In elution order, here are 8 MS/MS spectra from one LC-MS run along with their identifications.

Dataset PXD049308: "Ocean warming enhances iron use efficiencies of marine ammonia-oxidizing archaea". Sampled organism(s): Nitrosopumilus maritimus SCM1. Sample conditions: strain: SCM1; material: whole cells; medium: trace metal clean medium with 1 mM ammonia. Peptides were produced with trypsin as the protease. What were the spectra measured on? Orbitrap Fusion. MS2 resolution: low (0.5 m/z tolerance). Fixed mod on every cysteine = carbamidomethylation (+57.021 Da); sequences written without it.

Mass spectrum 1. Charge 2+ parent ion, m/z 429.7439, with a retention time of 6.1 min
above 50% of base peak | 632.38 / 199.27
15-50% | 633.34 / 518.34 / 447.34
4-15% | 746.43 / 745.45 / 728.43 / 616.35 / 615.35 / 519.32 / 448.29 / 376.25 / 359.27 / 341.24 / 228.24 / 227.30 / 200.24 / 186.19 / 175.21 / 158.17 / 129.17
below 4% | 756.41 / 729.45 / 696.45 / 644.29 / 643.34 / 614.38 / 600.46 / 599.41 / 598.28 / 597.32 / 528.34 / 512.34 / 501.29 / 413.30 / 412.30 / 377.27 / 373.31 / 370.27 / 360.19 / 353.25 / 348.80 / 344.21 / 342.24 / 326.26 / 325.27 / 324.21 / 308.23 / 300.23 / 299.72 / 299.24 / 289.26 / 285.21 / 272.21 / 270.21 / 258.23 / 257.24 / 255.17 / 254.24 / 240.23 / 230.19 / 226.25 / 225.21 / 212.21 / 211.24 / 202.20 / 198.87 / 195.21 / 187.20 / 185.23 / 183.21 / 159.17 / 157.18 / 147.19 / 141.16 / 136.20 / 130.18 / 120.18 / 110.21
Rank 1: LLNAASNR
Chance of being right: 99%
Elemental formula: C35H63N13O12
Calculated monoisotopic mass: 857.4719 Da
Mass error: +1.6 ppm
Intensity explained: 76%
Protein match: Endonuclease GajA/Old nuclease/RecF-like AAA domain-containing protein (Nmar_1398, A9A3N2)
Species: Nitrosopumilus maritimus
Observed mass: 857.473 Da
What each peak is: 175.21 = y1, 376.25 = y3, 447.34 = y4, 518.34 = y5, 632.38 = y6, 745.45 = y7, 227.30 = b2, 341.24 = b3, 158.17 = y1-17, 272.21 = y2-17, 359.27 = y3-17, 614.38 = y6-18, 615.35 = y6-17, 728.43 = y7-17, 199.27 = a2, 360.19 = y3-17 isotope, 377.27 = y3 isotope, 448.29 = y4 isotope, 519.32 = y5 isotope, 616.35 = y6-17 isotope, 633.34 = y6 isotope, 729.45 = y7-17 isotope, 746.43 = y7 isotope

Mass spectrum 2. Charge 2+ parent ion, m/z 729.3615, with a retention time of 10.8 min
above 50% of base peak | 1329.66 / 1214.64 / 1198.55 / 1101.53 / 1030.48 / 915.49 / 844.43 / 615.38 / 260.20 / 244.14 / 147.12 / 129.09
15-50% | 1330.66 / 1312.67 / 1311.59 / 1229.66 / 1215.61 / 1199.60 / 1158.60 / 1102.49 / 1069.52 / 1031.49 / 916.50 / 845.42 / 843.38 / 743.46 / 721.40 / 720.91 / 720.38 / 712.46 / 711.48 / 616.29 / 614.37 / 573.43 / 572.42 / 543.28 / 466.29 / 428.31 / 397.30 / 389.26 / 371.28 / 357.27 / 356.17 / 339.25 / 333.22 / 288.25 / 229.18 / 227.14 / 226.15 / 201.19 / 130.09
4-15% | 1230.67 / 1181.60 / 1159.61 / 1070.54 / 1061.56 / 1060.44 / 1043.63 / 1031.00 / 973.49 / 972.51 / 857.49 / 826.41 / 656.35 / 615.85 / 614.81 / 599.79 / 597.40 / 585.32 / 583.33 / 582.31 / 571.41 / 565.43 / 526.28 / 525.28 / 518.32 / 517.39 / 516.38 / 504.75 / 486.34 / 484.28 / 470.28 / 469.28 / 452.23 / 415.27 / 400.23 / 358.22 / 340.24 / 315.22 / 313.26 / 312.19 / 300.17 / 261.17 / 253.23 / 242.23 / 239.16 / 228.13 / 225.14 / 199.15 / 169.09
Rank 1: KDLADADNPEELK
Chance of being right: 99%
Elemental formula: C61H100N16O25
Calculated monoisotopic mass: 1456.7046 Da
Mass error: +2.7 ppm
Intensity explained: 62%
Protein match: Carboxyl transferase (Nmar_0272, A9A340)
Species: Nitrosopumilus maritimus
Observed mass: 1456.708 Da
What each peak is: 147.12 = y1, 260.20 = y2, 389.26 = y3, 518.32 = y4, 615.38 = y5, 844.43 = y7, 915.49 = y8, 1030.48 = y9, 1101.53 = y10, 1214.64 = y11, 1329.66 = y12, 244.14 = b2, 357.27 = b3, 428.31 = b4, 543.28 = b5, 614.37 = b6, 843.38 = b8, 1069.52 = b10, 1198.55 = b11, 599.79 = b11^2+, 1311.59 = b12, 129.09 = y1-18, 242.23 = y2-18, 371.28 = y3-18, 226.15 = b2-18, 339.25 = b3-18, 525.28 = b5-18, 526.28 = b5-17, 1181.60 = b11-17, 400.23 = a4, 597.40 = y5-18 or b6-17, 656.35 = b12^2+ or y12-18^2+, 826.41 = b8-17 or y7-18, 720.38 = prec-18^2+, 358.22 = b3 isotope, 845.42 = y7 isotope, 916.50 = y8 isotope, 1070.54 = b10 isotope, 1102.49 = y10 isotope, 1199.60 = b11 isotope, 1215.61 = y11 isotope, 1312.67 = b12 isotope, 1330.66 = y12 isotope

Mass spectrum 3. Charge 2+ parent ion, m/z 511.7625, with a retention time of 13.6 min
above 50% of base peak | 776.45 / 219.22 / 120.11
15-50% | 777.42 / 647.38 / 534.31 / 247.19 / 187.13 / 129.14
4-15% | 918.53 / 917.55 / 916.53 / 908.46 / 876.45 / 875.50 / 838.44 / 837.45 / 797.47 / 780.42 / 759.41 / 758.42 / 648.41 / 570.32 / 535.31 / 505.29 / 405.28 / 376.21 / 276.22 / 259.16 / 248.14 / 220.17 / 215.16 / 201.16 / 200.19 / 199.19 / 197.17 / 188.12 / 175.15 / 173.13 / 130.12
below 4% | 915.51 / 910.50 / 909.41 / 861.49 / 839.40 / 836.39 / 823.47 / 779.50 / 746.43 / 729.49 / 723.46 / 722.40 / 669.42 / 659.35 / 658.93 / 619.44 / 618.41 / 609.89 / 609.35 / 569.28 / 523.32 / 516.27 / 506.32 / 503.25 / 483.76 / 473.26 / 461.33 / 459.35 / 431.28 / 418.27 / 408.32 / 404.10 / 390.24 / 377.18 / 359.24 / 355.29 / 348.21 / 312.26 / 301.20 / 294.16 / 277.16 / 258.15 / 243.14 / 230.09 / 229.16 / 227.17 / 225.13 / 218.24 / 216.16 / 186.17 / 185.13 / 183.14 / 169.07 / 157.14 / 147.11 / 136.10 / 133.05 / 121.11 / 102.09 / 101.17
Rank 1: FVEIEETR
Chance of being right: 99%
Elemental formula: C45H71N11O16
Calculated monoisotopic mass: 1021.5080 Da
Mass error: +2.4 ppm
Intensity explained: 51%
Protein match: FeS assembly protein SufD (Nmar_0496, A9A1A6)
Species: Nitrosopumilus maritimus
Observed mass: 1021.510 Da
What each peak is: 175.15 = y1, 276.22 = y2, 405.28 = y3, 534.31 = y4, 647.38 = y5, 776.45 = y6, 875.50 = y7, 247.19 = b2, 376.21 = b3, 618.41 = b5, 157.14 = y1-18, 758.42 = y6-18, 229.16 = b2-18, 219.22 = a2, 461.33 = a4, 377.18 = b3 isotope, 535.31 = y4 isotope, 648.41 = y5 isotope, 777.42 = y6 isotope, 876.45 = y7 isotope

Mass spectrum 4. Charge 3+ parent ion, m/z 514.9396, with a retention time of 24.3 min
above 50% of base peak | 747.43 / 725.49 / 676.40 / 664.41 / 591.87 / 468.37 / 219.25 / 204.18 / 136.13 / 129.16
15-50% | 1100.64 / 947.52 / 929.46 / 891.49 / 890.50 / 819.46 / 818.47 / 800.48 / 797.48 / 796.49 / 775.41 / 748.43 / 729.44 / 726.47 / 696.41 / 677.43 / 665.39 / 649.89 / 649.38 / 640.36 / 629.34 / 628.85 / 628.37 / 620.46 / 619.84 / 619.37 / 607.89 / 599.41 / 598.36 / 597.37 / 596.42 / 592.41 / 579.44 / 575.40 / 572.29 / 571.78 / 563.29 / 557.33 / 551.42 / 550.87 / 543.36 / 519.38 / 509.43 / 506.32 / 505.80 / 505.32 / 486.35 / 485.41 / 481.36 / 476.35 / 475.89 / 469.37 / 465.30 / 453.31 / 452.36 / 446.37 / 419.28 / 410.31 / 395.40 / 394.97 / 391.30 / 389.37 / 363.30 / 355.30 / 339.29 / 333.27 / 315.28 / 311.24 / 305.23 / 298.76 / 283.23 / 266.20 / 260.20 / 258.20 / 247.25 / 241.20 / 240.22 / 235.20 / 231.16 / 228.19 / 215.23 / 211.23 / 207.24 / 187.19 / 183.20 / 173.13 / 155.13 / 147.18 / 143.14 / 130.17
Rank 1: KEPLQEAATELEGK
Chance of being right: 99%
Elemental formula: C66H111N17O25
Calculated monoisotopic mass: 1541.7937 Da
Mass error: +2.1 ppm
Intensity explained: 38%
Protein match: Short-chain dehydrogenase/reductase SDR (Nmar_1043, A9A3K7)
Species: Nitrosopumilus maritimus
Observed mass: 1541.797 Da
What each peak is: 147.18 = y1, 204.18 = y2, 333.27 = y3, 446.37 = y4, 575.40 = y5, 676.40 = y6, 747.43 = y7, 818.47 = y8, 947.52 = y9, 258.20 = b2, 355.30 = b3, 468.37 = b4, 596.42 = b5, 298.76 = b5^2+, 725.49 = b6, 363.30 = b6^2+, 796.49 = b7, 129.16 = y1-18, 187.19 = y2-17, 315.28 = y3-18, 557.33 = y5-18, 240.22 = b2-18, 469.37 = b4 isotope, 597.37 = b5 isotope, 677.43 = y6 isotope, 726.47 = b6 isotope, 748.43 = y7 isotope, 819.46 = y8 isotope

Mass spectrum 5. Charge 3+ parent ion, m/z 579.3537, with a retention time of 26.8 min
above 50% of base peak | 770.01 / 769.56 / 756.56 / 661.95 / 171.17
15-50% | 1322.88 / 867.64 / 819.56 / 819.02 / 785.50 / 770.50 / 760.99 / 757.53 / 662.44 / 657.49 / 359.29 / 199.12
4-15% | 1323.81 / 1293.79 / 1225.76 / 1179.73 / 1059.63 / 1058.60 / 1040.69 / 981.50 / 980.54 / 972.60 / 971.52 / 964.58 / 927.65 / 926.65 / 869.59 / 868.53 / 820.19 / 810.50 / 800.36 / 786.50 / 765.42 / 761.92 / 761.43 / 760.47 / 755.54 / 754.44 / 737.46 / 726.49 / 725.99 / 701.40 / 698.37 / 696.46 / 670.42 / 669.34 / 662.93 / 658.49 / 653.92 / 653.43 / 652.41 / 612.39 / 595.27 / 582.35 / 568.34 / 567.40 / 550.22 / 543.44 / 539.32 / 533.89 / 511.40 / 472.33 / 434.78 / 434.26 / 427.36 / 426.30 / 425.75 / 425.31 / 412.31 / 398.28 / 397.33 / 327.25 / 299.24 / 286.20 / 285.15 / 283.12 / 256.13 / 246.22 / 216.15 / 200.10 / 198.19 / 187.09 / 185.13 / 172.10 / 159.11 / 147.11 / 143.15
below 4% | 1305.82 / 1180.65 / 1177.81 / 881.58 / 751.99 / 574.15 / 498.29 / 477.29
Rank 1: VVSKPGQNGIVNAILVK
Chance of being right: 99%
Elemental formula: C78H138N22O22
Calculated monoisotopic mass: 1735.0356 Da
Mass error: +2.1 ppm
Intensity explained: 52%
Protein match: Small ribosomal subunit protein eS8 (rps8e, A9A203)
Species: Nitrosopumilus maritimus
Observed mass: 1735.039 Da
What each peak is: 147.11 = y1, 246.22 = y2, 359.29 = y3, 472.33 = y4, 543.44 = y5, 657.49 = y6, 756.56 = y7, 926.65 = y9, 1040.69 = y10, 1225.76 = y12, 1322.88 = y13, 661.95 = y13^2+, 725.99 = y14^2+, 769.56 = y15^2+, 819.02 = y16^2+, 199.12 = b2, 511.40 = b5, 568.34 = b6, 696.46 = b7, 810.50 = b8, 867.64 = b9, 434.26 = b9^2+, 980.54 = b10, 1305.82 = y13-17, 171.17 = a2, 658.49 = y6 isotope, 757.53 = y7 isotope, 868.53 = b9 isotope, 927.65 = y9 isotope, 1323.81 = y13 isotope

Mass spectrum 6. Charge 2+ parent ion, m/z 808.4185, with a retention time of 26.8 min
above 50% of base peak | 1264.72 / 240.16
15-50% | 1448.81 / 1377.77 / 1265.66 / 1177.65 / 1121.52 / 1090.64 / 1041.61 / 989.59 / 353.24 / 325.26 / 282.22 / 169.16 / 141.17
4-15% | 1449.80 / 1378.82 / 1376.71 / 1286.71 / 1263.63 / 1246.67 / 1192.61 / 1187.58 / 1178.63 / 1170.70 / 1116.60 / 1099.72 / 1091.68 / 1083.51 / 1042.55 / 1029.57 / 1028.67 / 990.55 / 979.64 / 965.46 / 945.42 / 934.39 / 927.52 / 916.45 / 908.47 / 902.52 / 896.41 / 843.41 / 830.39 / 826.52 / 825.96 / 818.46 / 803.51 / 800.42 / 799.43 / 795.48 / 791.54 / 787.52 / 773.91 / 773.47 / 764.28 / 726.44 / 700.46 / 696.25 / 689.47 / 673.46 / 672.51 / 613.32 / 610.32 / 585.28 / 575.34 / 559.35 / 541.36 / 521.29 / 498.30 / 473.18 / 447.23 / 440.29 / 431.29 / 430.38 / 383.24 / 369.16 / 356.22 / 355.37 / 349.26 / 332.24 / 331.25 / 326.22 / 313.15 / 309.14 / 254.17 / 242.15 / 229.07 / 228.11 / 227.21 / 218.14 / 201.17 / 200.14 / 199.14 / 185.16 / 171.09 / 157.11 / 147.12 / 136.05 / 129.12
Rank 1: GLCDAAGFQVVHTIK
Chance of being right: 90%
Elemental formula: C71H114N20O21S
Calculated monoisotopic mass: 1614.8188 Da
Mass error: +2.2 ppm
Intensity explained: 9%
Protein match: GTPase HflX (hflX, A9A623)
Species: Nitrosopumilus maritimus
Observed mass: 1614.822 Da
What each peak is: 147.12 = y1, 498.30 = y4, 696.25 = y6, 1028.67 = y9, 1099.72 = y10, 1170.70 = y11, 171.09 = b2, 331.25 = b3, 129.12 = y1-18, 242.15 = y2-18, 313.15 = b3-18, 902.52 = b9-18, 799.43 = prec-18^2+

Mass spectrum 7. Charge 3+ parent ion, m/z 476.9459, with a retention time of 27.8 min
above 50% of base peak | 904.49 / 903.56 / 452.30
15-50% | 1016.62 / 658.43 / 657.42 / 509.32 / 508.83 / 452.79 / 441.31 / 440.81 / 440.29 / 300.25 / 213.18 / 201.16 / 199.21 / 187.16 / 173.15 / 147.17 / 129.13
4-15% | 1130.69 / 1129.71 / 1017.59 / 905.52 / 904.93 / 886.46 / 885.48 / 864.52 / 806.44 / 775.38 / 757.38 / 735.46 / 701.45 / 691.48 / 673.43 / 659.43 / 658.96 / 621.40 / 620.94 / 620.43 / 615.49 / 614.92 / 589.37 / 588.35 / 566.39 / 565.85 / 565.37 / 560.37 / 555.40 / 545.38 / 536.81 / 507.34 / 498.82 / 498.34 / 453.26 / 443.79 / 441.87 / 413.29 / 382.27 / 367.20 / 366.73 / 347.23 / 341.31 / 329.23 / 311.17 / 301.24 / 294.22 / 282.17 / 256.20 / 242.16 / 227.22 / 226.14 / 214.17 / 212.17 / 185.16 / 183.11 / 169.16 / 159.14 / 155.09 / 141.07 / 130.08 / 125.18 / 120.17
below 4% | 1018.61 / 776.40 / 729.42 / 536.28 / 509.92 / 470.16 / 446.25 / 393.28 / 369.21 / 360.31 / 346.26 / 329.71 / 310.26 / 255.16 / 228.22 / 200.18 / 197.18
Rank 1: LSVLLPDRPGSFK
Chance of being right: 99%
Elemental formula: C66H109N17O18
Calculated monoisotopic mass: 1427.8136 Da
Mass error: +1.6 ppm
Intensity explained: 42%
Protein match: threonine ammonia-lyase (Nmar_0848, A9A5N3)
Species: Nitrosopumilus maritimus
Observed mass: 1427.816 Da
What each peak is: 147.17 = y1, 294.22 = y2, 691.48 = y6, 346.26 = y6^2+, 806.44 = y7, 903.56 = y8, 452.30 = y8^2+, 1016.62 = y9, 508.83 = y9^2+, 1129.71 = y10, 565.37 = y10^2+, 614.92 = y11^2+, 201.16 = b2, 300.25 = b3, 413.29 = b4, 129.13 = y1-18, 673.43 = y6-18, 282.17 = b3-18, 173.15 = a2, 120.17 = imm. F, 904.49 = y8 isotope, 1017.59 = y9 isotope, 1130.69 = y10 isotope

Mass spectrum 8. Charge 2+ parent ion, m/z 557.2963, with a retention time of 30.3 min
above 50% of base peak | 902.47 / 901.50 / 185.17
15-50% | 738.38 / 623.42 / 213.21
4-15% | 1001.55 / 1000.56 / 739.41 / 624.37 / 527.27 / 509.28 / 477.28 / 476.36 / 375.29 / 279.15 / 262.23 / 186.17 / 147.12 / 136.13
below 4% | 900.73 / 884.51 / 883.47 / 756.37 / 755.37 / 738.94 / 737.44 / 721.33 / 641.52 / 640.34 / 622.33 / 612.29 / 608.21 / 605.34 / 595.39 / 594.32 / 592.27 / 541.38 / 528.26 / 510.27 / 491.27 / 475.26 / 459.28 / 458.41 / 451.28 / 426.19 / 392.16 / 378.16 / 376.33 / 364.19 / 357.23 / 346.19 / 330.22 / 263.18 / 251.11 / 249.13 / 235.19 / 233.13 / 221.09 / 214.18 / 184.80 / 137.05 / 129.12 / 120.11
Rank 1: LVYDFTLDK
Chance of being right: 99%
Elemental formula: C53H80N10O16
Calculated monoisotopic mass: 1112.5754 Da
Mass error: +2.4 ppm
Intensity explained: 81%
Protein match: LTD domain-containing protein (Nmar_0616, A9A383)
Species: Nitrosopumilus maritimus
Observed mass: 1112.578 Da
What each peak is: 147.12 = y1, 262.23 = y2, 375.29 = y3, 476.36 = y4, 623.42 = y5, 738.38 = y6, 901.50 = y7, 1000.56 = y8, 213.21 = b2, 739.41 = b6, 129.12 = y1-18, 459.28 = y4-17, 883.47 = y7-18, 185.17 = a2, 120.11 = imm. F, 136.13 = imm. Y, 624.37 = y5 isotope, 902.47 = y7 isotope, 1001.55 = y8 isotope